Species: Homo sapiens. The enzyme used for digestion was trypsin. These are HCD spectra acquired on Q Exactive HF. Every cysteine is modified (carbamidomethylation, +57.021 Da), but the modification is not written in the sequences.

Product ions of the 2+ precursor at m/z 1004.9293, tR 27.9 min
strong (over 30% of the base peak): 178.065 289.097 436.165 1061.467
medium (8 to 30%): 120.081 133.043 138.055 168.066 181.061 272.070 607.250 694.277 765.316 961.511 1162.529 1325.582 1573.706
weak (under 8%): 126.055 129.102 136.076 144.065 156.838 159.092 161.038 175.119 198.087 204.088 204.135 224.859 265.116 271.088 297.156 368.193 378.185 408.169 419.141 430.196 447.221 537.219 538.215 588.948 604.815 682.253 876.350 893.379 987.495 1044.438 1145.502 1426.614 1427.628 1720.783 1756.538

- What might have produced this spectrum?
  CQFFTYTPAQASCNEGK
Certainty: 0.99

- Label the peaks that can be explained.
  120.081 is immonium F, 129.102 is y1-H2O, 133.043 is a1, 136.076 is immonium Y, 204.135 is y2, 265.116 is internal TY, 271.088 is b2-H2O, 272.070 is b2-NH3, 289.097 is b2, 297.156 is internal PAQ, 368.193 is internal PAQA, 408.169 is a3, 419.141 is b3-NH3, 430.196 is y4-NH3, 436.165 is b3, 447.221 is y4, 607.250 is y5, 694.277 is y6, 765.316 is y7, 876.350 is y8-NH3, 893.379 is y8, 1044.438 is y10-NH3, 1061.467 is y10, 1145.502 is y11-NH3, 1162.529 is y11, 1325.582 is y12, 1426.614 is y13, 1427.628 is y13 M+1, 1573.706 is y14, 1720.783 is y15

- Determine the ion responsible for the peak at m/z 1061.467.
  m/z 1061.467 = y10; the last 10 residues (PAQASCNEGK), charge 1+.